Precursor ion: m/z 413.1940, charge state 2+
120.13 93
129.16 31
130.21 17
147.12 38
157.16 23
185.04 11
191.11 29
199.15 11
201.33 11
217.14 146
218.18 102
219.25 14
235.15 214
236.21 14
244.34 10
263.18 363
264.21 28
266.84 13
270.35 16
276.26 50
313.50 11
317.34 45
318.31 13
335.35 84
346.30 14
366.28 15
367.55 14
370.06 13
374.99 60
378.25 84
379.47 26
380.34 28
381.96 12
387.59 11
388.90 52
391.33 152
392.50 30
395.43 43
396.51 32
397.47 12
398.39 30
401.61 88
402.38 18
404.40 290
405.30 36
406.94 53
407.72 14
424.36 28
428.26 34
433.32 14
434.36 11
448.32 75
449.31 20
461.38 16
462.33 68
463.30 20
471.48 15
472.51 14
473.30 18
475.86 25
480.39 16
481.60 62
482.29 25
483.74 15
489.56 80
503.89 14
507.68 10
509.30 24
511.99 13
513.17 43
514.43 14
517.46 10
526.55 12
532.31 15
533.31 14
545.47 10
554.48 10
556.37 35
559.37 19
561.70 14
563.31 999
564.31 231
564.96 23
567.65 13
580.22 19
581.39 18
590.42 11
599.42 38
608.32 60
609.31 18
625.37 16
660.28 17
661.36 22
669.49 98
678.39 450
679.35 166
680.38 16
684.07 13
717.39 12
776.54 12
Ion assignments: {"147.12": "y1 +K", "218.18": "y2 +A", "317.34": "y3 +V", "448.32": "y4 +M", "563.31": "y5 +D", "678.39": "y6 +D", "263.18": "b2 +FD", "378.25": "b3 +D", "509.30": "b4 +M", "608.32": "b5 +V", "679.35": "b6 +A", "129.16": "y1-18", "235.15": "a2", "404.40": "precursor-18(2+)", "449.31": "y4 13C", "564.31": "y5 13C", "609.31": "b5 13C", "680.38": "b6 13C"}
Leading candidate: FDDMVAK [0.99]
Mods: none; Monoisotopic mass: 824.3738 Da; Precursor error: -0.5 ppm; Intensity explained: 58%; Backbone bonds with an ion: 6 of 6; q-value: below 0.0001; Neutral mass: 824.373 Da; Order not shown by the fragments: none

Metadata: Organism(s): Magallana gigas. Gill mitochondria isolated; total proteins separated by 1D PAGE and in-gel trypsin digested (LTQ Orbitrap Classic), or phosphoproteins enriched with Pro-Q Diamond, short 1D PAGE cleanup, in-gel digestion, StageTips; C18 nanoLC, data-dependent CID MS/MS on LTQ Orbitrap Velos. The sample: material: gill mitochondria; extract: phosphoprotein-enriched mitochondrial proteins. For digestion, trypsin was used. Fragment masses are of low resolution, good to about 0.5 m/z.